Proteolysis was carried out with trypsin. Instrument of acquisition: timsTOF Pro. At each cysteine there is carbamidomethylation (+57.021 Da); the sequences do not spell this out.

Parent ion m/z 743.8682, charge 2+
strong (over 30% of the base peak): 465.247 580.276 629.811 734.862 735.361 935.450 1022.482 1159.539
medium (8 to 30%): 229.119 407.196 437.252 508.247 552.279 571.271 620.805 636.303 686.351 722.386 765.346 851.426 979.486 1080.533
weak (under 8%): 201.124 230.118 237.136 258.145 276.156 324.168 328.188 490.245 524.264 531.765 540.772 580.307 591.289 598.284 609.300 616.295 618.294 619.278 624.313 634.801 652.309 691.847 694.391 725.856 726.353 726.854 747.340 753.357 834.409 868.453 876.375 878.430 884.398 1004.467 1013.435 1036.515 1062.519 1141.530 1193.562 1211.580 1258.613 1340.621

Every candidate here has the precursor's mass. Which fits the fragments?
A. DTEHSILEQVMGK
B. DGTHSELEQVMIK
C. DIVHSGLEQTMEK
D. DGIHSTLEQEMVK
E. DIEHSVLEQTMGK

C (DIVHSGLEQTMEK). In terms of matched b and y ions, the counts are 2 for A, 2 for B, 26 for C, 2 for D and 5 for E.

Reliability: 99%
Peak labels: y2 +EK at 276.156, y3 +M at 407.196, y4 +T at 508.247, y5 +Q at 636.303, y6 +E at 765.346, y7 +L at 878.430, y8 +G at 935.450, y9 +S at 1022.482, y10 +H at 1159.539, y10++ at 580.276, y11 +V at 1258.613, y11++ at 629.811, y12++ +I at 686.351, b2 +DI at 229.119, b3 +V at 328.188, b4 +H at 465.247, b5 +S at 552.279, b6 +G at 609.300, b7 +L at 722.386, b8 +E at 851.426, b9 +Q at 979.486, b9++ at 490.245, b10 +T at 1080.533, b10++ at 540.772, b11 +M at 1211.580, b12 +E at 1340.621, y2-H2O at 258.145, y5-H2O at 618.294, y5-NH3 at 619.278, y6-H2O at 747.340, y9-H2O at 1004.467, y10-H2O at 1141.530, y10-H2O++ at 571.271, y11-H2O++ at 620.805, b6-H2O at 591.289, b10-H2O at 1062.519, b10-H2O++ at 531.765, b11-H2O at 1193.562, a2 at 201.124, a4 at 437.252, a7 at 694.391, p-H2O++ at 734.862, internal-VH at 237.136, internal-VHS at 324.168, p-H2O++ isotope at 735.361